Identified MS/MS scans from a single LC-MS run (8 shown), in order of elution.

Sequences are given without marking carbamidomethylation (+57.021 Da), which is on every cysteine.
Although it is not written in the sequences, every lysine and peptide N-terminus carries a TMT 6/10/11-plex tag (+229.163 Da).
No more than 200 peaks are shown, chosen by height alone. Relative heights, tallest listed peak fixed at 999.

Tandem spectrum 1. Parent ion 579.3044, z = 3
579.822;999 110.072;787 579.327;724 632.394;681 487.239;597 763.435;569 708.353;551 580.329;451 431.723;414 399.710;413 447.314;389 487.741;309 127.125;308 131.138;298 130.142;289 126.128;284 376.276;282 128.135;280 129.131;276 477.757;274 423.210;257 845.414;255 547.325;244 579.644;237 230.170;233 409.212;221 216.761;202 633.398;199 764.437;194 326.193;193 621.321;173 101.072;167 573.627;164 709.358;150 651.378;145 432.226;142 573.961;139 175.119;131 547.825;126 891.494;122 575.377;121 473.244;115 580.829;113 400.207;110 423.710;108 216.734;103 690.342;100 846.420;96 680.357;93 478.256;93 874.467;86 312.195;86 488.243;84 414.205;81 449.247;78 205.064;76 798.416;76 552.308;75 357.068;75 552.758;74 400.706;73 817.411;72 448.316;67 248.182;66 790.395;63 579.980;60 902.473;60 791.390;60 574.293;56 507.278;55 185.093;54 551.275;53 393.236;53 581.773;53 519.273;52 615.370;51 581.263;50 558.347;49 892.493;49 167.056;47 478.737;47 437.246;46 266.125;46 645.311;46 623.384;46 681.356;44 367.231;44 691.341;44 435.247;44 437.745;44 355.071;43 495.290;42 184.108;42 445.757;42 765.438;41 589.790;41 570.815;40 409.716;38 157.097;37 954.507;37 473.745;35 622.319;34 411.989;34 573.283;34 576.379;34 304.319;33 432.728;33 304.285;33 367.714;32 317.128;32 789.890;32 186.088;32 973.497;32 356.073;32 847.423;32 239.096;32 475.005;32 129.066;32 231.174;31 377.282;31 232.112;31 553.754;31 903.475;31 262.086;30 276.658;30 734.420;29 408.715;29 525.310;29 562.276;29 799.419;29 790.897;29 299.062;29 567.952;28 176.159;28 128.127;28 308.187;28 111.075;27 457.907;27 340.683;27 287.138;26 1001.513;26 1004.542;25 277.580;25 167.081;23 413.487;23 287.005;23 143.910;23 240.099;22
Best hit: YNNSHQMGQAK (confidence 99%)
Precursor error: +2.1 ppm; Explained intensity: 53%; Order taken from the database: none
Interpreted peaks:
110.072  immonium H
632.394  y4
487.239  b6²⁺
763.435  y5
708.353  b4
447.314  y2
487.741  b6²⁺ isotope
127.125  reporter
131.138  reporter
130.142  reporter
126.128  reporter
376.276  y1
128.135  reporter
129.131  reporter
423.210  b5²⁺
845.414  b5
230.170  whole tag
633.398  y4 isotope
764.437  y5 isotope
621.321  b3
101.072  immonium Q
573.627  p-NH3³⁺
709.358  b4 isotope
573.961  p-NH3³⁺ isotope
891.494  y6
575.377  y3
423.710  b5²⁺ isotope
690.342  b4-H2O
846.420  b5 isotope
680.357  a4
874.467  y6-NH3
488.243  b6²⁺ 2nd isotope
414.205  b5-H2O²⁺
552.758  b7²⁺
448.316  y2 isotope
574.293  p-NH3³⁺ 2nd isotope
507.278  b2
393.236  b1
615.370  y4-NH3
558.347  y3-NH3
892.493  y6 isotope
266.125  int HQ
681.356  a4 isotope
691.341  b4-H2O isotope
765.438  y5 2nd isotope
622.319  b3 isotope
576.379  y3 isotope
317.128  int QMG
186.088  int GQ
847.423  b5 2nd isotope
231.174  whole tag isotope
377.282  y1 isotope
128.127  reporter
308.187  y4-NH3²⁺
111.075  immonium H isotope

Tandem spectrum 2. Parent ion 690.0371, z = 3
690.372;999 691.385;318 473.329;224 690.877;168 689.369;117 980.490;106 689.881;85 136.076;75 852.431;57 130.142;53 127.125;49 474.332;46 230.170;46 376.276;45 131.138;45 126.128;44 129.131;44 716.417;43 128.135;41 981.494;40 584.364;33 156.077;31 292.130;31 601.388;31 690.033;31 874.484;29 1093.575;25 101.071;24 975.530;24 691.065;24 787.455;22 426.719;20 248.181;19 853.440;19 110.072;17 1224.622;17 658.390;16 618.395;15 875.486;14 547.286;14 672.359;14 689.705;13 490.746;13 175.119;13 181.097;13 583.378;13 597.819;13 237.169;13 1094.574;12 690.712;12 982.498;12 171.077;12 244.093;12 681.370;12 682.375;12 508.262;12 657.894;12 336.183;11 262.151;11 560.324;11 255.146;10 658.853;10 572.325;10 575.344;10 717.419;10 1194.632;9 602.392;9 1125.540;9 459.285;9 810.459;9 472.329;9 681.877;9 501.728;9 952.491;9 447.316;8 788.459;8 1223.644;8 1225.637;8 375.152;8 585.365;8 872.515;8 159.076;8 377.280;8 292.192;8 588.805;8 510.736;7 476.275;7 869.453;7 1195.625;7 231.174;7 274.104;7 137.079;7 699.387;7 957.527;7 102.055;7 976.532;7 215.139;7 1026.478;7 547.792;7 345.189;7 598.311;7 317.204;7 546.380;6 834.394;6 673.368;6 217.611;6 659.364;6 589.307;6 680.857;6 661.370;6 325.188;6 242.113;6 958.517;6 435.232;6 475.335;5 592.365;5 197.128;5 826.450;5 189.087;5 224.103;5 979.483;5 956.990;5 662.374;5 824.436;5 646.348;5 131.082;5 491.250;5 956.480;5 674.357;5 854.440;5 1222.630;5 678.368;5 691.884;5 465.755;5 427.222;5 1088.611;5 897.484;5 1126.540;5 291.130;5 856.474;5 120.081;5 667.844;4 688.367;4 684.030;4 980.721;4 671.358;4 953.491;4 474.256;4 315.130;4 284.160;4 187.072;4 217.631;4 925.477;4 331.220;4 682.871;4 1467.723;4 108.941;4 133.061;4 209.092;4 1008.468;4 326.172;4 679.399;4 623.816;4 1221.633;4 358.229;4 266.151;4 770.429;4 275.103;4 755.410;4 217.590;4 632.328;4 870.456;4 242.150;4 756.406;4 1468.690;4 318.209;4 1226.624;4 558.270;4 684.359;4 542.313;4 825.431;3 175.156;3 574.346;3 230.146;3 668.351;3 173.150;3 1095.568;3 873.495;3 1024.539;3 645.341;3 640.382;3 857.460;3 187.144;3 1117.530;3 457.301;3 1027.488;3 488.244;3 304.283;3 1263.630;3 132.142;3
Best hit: TQTEYQLTSADQPK (confidence 99%)
Precursor error: +0.2 ppm; Explained intensity: 39%; Order taken from the database: Q2-T3, E4-Y5
Interpreted peaks:
473.329  y2
980.490  b6
136.076  immonium Y
852.431  b5
130.142  reporter
127.125  reporter
474.332  y2 isotope
230.170  whole tag
376.276  y1
131.138  reporter
126.128  reporter
129.131  reporter
716.417  y4
128.135  reporter
981.494  b6 isotope
584.364  y3-NH3
292.130  int YQ
601.388  y3
690.033  p³⁺
874.484  y6
1093.575  b7
101.071  immonium Q
975.530  y7
787.455  y5
853.440  b5 isotope
875.486  y6 isotope
583.378  y3-H2O
237.169  y2²⁺
1094.574  b7 isotope
982.498  b6 2nd isotope
171.077  int TS-H2O
244.093  int DQ
681.370  y10-H2O²⁺
682.375  y10-H2O²⁺ 2nd isotope
560.324  b3
717.419  y4 isotope
1194.632  b8
602.392  y3 isotope
681.877  y10-H2O²⁺ isotope
952.491  a6
788.459  y5 isotope
375.152  int TSAD
585.365  y3-NH3 isotope
159.076  int SA
377.280  y1 isotope
869.453  y13²⁺
1195.625  b8 isotope
231.174  whole tag isotope
274.104  int SAD
137.079  immonium Y isotope
699.387  y4-NH3
957.527  y7-H2O
102.055  immonium E
976.532  y7 isotope
215.139  int LT
958.517  y7-NH3
475.335  y2 2nd isotope
197.128  int LT-H2O
189.087  int TS
824.436  a5
131.082  int SA-CO
854.440  b5 2nd isotope
1088.611  y8
856.474  y6-H2O
684.030  p-H2O³⁺
671.358  b4-H2O
953.491  a6 isotope
315.130  int ADQ
187.072  int AD
331.220  b1
682.871  y10-H2O²⁺ 3rd isotope
1467.723  b11
770.429  y5-NH3
242.150  int QL
684.359  p-H2O³⁺ isotope
542.313  b3-H2O
1095.568  b7 2nd isotope
857.460  y6-NH3
187.144  int LT-CO
1263.630  b9-H2O
132.142  reporter isotope

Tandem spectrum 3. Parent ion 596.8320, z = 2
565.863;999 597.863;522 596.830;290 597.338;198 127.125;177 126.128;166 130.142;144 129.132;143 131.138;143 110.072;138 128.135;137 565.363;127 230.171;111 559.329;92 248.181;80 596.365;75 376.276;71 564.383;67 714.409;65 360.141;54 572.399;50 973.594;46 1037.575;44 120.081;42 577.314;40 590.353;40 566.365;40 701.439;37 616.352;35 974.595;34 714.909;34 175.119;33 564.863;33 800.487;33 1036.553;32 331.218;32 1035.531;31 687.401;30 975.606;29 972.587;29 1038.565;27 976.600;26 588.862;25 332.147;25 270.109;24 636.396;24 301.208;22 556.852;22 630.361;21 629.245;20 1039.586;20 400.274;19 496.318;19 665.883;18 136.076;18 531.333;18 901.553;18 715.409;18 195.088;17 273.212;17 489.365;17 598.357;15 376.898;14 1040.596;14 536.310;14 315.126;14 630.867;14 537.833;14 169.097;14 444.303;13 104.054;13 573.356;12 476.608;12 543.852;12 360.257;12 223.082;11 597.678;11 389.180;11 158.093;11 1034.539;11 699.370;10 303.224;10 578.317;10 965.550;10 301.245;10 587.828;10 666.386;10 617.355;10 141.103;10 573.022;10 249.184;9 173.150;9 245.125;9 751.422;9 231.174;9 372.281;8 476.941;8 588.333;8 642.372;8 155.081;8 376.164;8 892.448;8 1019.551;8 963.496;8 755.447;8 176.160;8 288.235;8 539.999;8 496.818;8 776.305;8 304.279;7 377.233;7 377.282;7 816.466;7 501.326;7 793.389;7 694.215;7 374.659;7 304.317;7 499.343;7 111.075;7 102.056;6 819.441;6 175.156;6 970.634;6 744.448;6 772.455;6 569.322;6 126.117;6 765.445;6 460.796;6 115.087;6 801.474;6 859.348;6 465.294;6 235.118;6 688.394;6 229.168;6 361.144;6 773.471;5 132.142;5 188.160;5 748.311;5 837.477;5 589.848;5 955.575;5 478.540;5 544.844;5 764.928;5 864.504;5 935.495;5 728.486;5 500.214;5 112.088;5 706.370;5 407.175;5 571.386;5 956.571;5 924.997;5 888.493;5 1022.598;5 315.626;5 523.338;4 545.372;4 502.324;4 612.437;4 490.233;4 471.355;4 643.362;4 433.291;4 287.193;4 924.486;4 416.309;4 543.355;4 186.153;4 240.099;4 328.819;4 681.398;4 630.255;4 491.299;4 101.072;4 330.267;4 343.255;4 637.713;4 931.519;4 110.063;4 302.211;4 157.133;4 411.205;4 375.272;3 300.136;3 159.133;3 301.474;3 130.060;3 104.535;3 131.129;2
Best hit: AVTDAIMSR (confidence 90%)
Precursor error: +0.8 ppm; Explained intensity: 27%; Order taken from the database: A5-M7
Interpreted peaks:
596.830  p²⁺
127.125  reporter
126.128  reporter
130.142  reporter
129.132  reporter
131.138  reporter
128.135  reporter
230.171  whole tag
577.314  y5
616.352  b4
175.119  y1
301.208  b1
400.274  b2
273.212  a1
104.054  immonium M
158.093  y1-NH3
578.317  y5 isotope
587.828  p-H2O²⁺
617.355  b4 isotope
245.125  y2-NH3
231.174  whole tag isotope
372.281  a2
588.333  p-H2O²⁺ isotope
376.164  y3-NH3
501.326  b3
793.389  y7
126.117  reporter
132.142  reporter isotope
112.088  immonium R-NH3
931.519  b7
302.211  b1 isotope

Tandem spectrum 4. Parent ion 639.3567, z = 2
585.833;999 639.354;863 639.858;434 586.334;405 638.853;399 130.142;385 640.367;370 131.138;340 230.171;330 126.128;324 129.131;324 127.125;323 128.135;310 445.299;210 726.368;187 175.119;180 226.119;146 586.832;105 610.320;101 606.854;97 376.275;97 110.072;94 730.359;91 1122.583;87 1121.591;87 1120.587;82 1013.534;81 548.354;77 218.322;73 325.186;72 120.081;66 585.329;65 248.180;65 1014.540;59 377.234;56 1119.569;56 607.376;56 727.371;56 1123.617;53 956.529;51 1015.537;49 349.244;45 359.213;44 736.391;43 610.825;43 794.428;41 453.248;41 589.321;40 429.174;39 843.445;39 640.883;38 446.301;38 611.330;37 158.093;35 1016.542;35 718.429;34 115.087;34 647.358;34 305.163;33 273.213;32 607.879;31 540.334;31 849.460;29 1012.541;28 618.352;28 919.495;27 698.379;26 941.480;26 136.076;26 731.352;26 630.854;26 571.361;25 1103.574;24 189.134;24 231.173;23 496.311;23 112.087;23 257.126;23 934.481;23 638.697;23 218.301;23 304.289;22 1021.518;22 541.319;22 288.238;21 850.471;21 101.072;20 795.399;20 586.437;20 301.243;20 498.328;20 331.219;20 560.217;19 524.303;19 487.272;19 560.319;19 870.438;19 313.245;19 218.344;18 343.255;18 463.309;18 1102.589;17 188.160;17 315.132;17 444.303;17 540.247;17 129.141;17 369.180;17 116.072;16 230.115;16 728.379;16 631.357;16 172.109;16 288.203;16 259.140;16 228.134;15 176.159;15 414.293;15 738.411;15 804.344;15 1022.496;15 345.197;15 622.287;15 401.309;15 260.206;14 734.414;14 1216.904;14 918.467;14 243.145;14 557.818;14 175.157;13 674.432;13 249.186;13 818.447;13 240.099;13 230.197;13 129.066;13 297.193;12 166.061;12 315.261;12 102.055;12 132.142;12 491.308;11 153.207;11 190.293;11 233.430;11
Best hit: EQQDLLFR (confidence 90%)
Precursor error: +0.8 ppm; Explained intensity: 42%; Order taken from the database: Q3-D4
Interpreted peaks:
639.354  p²⁺
639.858  p²⁺ isotope
130.142  reporter
131.138  reporter
230.171  whole tag
126.128  reporter
129.131  reporter
127.125  reporter
128.135  reporter
175.119  y1
730.359  b4
548.354  y4
120.081  immonium F
956.529  b6
359.213  b1
843.445  b5
158.093  y1-NH3
305.163  y2-NH3
919.495  y7
630.854  p-NH3²⁺
1103.574  b7
231.173  whole tag isotope
112.087  immonium R-NH3
101.072  immonium Q
331.219  a1
487.272  b2
129.141  reporter
631.357  p-NH3²⁺ isotope
102.055  immonium E
132.142  reporter isotope

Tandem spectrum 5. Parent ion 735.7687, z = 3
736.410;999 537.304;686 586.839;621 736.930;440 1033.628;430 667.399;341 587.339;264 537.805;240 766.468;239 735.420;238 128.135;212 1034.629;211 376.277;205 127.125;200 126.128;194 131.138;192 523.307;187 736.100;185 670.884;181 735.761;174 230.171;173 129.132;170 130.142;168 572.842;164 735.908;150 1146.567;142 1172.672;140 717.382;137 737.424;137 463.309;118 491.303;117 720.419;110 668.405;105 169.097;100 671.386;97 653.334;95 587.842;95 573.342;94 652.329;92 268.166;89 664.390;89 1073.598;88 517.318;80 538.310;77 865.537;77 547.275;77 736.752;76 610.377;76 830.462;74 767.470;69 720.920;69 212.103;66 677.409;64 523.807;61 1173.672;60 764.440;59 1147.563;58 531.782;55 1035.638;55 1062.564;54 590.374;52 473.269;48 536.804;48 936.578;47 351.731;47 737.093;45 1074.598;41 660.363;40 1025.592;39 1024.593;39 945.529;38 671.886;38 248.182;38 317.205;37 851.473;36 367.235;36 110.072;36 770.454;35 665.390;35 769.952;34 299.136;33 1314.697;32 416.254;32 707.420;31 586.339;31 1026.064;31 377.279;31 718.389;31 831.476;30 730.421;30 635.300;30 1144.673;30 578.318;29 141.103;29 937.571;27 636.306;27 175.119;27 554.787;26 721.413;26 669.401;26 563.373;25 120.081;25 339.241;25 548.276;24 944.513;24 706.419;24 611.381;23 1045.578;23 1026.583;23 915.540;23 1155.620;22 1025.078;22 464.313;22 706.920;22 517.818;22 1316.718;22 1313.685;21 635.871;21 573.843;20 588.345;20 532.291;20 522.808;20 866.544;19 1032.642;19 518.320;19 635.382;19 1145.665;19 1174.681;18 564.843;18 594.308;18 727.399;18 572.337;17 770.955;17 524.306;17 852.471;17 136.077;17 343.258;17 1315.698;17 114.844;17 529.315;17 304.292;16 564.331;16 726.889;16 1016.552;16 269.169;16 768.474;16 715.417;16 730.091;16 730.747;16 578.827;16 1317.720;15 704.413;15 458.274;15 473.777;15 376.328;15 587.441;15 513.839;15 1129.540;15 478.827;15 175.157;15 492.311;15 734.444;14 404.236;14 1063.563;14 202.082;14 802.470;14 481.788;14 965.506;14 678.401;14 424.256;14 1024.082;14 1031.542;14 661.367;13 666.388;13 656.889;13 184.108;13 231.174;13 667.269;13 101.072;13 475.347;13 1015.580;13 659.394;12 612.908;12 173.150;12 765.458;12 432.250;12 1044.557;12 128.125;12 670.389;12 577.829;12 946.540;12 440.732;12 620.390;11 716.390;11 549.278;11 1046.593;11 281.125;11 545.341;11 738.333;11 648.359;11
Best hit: KDENQVPAVVGFSK (confidence 99%)
Precursor error: +3.1 ppm; Explained intensity: 52%; Order taken from the database: K1-D2, N4-Q5
Interpreted peaks:
537.304  b5²⁺
586.839  b6²⁺
1033.628  y8
667.399  y4
587.339  b6²⁺ isotope
537.805  b5²⁺ isotope
766.468  y5
128.135  reporter
1034.629  y8 isotope
376.277  y1
127.125  reporter
126.128  reporter
131.138  reporter
670.884  b8²⁺
230.171  whole tag
129.132  reporter
130.142  reporter
1172.672  b6
463.309  y2
720.419  b9²⁺
668.405  y4 isotope
169.097  int PA
671.386  b8²⁺ isotope
587.842  b6²⁺ 2nd isotope
268.166  int VPA
1073.598  b5
517.318  y8²⁺
538.310  b5²⁺ 2nd isotope
865.537  y6
610.377  y3
767.470  y5 isotope
720.920  b9²⁺ isotope
1173.672  b6 isotope
1035.638  y8 2nd isotope
936.578  y7
351.731  b2²⁺
1074.598  b5 isotope
671.886  b8²⁺ 2nd isotope
367.235  int VPAV
770.454  b10²⁺ isotope
769.952  b10²⁺
416.254  b3²⁺
377.279  y1 isotope
730.421  p-NH3³⁺ isotope
1144.673  a6
141.103  int PA-CO
120.081  immonium F
611.381  y3 isotope
464.313  y2 isotope
517.818  y8²⁺ isotope
588.345  b6²⁺ 3rd isotope
866.544  y6 isotope
518.320  y8²⁺ 2nd isotope
1174.681  b6 2nd isotope
770.955  b10²⁺ 2nd isotope
269.169  int VPA isotope
768.474  y5 2nd isotope
730.091  p-NH3³⁺
424.256  int PAVVG
231.174  whole tag isotope
101.072  immonium Q
128.125  reporter
577.829  b6-H2O²⁺

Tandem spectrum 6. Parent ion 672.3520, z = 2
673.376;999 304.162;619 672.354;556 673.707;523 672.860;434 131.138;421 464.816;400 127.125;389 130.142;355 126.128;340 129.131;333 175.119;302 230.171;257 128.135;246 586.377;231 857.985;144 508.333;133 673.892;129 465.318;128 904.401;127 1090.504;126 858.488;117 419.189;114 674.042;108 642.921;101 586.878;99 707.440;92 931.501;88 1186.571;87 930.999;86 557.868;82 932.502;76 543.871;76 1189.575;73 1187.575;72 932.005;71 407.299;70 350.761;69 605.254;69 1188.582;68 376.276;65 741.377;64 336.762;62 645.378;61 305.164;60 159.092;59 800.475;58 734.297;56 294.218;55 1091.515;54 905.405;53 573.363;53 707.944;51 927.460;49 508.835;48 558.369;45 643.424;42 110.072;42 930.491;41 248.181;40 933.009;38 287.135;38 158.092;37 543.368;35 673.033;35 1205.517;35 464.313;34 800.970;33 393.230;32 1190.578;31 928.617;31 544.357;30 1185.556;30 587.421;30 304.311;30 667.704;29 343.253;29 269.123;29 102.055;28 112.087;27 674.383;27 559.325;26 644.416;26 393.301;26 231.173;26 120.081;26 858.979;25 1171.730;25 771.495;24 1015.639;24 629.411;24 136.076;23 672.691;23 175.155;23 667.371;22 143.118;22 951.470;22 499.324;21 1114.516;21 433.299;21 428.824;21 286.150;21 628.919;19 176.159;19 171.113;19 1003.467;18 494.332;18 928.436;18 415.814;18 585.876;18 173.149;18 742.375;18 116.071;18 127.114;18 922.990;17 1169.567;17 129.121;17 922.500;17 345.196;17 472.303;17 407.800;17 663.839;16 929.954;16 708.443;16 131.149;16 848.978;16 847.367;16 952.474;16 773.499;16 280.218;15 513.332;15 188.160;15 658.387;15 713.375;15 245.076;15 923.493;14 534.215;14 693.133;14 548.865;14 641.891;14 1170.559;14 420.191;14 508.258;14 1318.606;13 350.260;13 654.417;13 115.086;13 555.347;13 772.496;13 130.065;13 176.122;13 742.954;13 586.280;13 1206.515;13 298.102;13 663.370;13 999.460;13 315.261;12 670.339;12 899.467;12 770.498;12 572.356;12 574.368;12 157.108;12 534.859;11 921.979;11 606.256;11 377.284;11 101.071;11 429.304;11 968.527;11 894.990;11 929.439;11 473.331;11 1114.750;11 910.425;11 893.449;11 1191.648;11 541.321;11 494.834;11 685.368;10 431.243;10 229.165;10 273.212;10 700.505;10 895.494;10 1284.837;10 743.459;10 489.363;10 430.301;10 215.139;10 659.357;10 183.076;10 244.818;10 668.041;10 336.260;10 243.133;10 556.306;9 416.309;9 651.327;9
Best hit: YYNAWIER (confidence 95%)
Precursor error: +1.6 ppm; Explained intensity: 39%; Order taken from the database: Y2-N3
Interpreted peaks:
304.162  y2
672.354  p²⁺
672.860  p²⁺ isotope
131.138  reporter
127.125  reporter
130.142  reporter
126.128  reporter
129.131  reporter
175.119  y1
230.171  whole tag
128.135  reporter
741.377  b4
305.164  y2 isotope
159.092  immonium W
927.460  b5
287.135  y2-NH3
158.092  y1-NH3
393.230  b1
102.055  immonium E
112.087  immonium R-NH3
231.173  whole tag isotope
136.076  immonium Y
951.470  y7
286.150  y2-H2O
742.375  b4 isotope
663.839  p-NH3²⁺
131.149  reporter
952.474  y7 isotope
176.122  y1 isotope
670.339  b3
899.467  a5
157.108  y1-H2O
910.425  b5-NH3

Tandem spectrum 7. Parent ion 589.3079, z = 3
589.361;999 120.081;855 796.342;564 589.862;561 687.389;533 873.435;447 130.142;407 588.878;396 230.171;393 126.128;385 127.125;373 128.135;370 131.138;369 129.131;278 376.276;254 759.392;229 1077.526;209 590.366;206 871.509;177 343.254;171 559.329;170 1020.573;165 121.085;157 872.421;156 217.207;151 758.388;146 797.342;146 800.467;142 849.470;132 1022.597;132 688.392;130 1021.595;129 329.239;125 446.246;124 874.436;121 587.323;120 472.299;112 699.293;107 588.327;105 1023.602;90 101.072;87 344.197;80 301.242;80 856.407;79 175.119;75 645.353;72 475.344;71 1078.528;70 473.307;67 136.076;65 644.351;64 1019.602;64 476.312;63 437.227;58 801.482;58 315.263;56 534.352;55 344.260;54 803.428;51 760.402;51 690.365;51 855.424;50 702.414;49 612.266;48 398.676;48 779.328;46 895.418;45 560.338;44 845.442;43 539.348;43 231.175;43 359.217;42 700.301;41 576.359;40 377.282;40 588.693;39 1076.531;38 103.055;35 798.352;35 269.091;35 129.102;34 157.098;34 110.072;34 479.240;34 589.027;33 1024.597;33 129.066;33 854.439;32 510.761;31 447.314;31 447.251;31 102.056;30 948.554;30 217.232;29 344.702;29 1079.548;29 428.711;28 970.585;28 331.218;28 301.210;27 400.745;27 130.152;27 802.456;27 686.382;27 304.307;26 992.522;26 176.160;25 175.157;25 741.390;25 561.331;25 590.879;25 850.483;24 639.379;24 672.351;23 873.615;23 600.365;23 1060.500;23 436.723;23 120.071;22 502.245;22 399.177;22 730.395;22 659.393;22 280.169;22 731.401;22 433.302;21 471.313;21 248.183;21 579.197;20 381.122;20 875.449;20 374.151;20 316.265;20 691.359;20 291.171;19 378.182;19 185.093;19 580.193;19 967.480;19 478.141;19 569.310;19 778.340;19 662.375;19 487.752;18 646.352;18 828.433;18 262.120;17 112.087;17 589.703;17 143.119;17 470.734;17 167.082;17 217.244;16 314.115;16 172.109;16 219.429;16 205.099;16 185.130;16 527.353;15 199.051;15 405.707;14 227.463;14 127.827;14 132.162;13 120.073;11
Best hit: TDIQIAVPSGCYGR (confidence 99%)
Precursor error: -0.7 ppm; Explained intensity: 37%; Order taken from the database: G10-G13
Interpreted peaks:
796.342  y7
687.389  b4
130.142  reporter
230.171  whole tag
126.128  reporter
127.125  reporter
128.135  reporter
131.138  reporter
129.131  reporter
871.509  b6
559.329  b3
797.342  y7 isotope
800.467  b5
688.392  b4 isotope
446.246  b2
699.293  y6
101.072  immonium Q
175.119  y1
136.076  immonium Y
612.266  y5
398.676  y7²⁺
779.328  y7-NH3
895.418  y8
560.338  b3 isotope
231.175  whole tag isotope
700.301  y6 isotope
798.352  y7 2nd isotope
479.240  y13³⁺
447.251  b2 isotope
1079.548  y10
970.585  b7
331.218  b1
399.177  y7²⁺ isotope
659.393  a4
381.122  int GCY
378.182  y3-NH3
778.340  y7-H2O
112.087  immonium R-NH3

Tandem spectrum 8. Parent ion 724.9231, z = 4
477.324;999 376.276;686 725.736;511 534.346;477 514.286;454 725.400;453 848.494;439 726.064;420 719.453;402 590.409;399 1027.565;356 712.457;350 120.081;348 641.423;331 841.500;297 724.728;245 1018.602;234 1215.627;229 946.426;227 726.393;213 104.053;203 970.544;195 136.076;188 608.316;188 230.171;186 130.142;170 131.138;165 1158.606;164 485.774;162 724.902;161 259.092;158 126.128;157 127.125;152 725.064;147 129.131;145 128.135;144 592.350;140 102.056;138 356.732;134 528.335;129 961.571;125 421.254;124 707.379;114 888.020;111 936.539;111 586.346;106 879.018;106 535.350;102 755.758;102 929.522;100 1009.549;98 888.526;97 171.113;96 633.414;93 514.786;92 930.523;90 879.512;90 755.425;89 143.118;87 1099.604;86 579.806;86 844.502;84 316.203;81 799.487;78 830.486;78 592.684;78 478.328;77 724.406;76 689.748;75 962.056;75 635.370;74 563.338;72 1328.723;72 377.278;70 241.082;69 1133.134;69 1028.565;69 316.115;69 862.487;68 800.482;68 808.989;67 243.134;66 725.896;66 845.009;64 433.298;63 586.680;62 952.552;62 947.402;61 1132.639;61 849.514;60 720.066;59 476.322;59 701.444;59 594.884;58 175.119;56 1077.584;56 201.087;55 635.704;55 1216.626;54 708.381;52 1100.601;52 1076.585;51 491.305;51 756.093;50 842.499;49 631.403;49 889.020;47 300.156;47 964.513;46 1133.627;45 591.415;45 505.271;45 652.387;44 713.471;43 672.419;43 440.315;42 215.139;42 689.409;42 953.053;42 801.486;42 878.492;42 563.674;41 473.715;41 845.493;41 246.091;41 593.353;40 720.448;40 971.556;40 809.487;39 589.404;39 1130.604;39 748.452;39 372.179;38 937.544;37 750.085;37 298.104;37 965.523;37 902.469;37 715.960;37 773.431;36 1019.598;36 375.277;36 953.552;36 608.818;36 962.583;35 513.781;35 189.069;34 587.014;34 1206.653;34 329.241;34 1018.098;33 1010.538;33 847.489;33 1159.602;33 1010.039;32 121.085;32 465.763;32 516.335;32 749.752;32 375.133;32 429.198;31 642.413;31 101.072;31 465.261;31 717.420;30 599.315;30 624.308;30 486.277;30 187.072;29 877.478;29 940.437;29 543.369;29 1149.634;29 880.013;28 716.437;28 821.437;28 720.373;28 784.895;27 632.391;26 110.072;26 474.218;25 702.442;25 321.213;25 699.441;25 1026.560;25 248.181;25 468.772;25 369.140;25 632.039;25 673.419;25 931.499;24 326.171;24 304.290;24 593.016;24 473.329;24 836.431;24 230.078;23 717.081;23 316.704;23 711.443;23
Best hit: KKEDELWASFLNDVGTK (confidence 99%)
Precursor error: +4.0 ppm; Explained intensity: 31%; Order taken from the database: K1-D4, E5-W7, F10-L11
Interpreted peaks:
477.324  y2
376.276  y1
534.346  y3
120.081  immonium F
230.171  whole tag
130.142  reporter
131.138  reporter
126.128  reporter
127.125  reporter
129.131  reporter
128.135  reporter
592.350  b9³⁺
102.056  immonium E
888.020  b9²⁺
879.018  b9-H2O²⁺
535.350  y3 isotope
755.758  b13³⁺ isotope
888.526  b9²⁺ isotope
633.414  y4
879.512  b9-H2O²⁺ isotope
755.425  b13³⁺
844.502  b8²⁺
592.684  b9³⁺ isotope
478.328  y2 isotope
563.338  b8³⁺
377.278  y1 isotope
1133.134  b13²⁺ isotope
862.487  y6
808.989  b7²⁺
845.009  b8²⁺ isotope
952.552  b10-H2O²⁺
1132.639  b13²⁺
594.884  b4²⁺
756.093  b13³⁺ 2nd isotope
889.020  b9²⁺ 2nd isotope
1133.627  b13²⁺ 2nd isotope
953.053  b10-H2O²⁺ isotope
563.674  b8³⁺ isotope
593.353  b9³⁺ 3rd isotope
809.487  b7²⁺ isotope
953.552  b10-H2O²⁺ 2nd isotope
1018.098  b11²⁺
121.085  immonium F isotope
516.335  y3-H2O
717.420  b12³⁺ isotope
880.013  b9-H2O²⁺ 2nd isotope
593.016  b9³⁺ 2nd isotope
717.081  b12³⁺

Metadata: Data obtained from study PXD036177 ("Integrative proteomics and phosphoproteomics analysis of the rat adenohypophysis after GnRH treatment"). Species: Rattus norvegicus. Sample details: material: adenohypophysis; multiplexed conditions: negative control and GnRH (gonadorelin) treated. Proteins were proteolysed with trypsin. The mass spectrometer used was Q Exactive HF, with HCD as the fragmentation method.